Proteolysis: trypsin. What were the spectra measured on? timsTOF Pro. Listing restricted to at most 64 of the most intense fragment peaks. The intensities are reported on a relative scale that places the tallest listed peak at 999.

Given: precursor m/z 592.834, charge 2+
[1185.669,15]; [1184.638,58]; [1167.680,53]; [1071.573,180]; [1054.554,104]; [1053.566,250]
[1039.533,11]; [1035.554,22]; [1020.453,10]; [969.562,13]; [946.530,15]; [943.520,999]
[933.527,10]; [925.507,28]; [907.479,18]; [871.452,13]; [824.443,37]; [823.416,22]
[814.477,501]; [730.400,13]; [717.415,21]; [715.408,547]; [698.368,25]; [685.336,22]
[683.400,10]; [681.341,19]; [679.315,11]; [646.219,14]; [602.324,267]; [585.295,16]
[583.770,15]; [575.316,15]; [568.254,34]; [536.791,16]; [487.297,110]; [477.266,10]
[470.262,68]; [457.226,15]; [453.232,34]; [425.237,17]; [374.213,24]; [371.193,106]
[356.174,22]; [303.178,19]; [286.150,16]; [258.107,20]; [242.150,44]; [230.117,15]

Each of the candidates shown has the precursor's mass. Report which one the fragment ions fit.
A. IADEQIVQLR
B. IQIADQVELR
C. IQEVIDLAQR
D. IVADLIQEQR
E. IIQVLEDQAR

Best fit: C

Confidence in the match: 99%
Ions assigned:
y2	303.178
y3	374.213
y4	487.297
y5	602.324
y6	715.408
y7	814.477
y8	943.520
y9	1071.573
b2	242.150
b3	371.193
b4	470.262
b6	698.368
y2-NH3	286.150
y5-NH3	585.295
y8-H2O	925.507
y9-H2O	1053.566
y9-NH3	1054.554
b4-NH3	453.232
b6-NH3	681.341
int. QE	258.107
int. EVID	457.226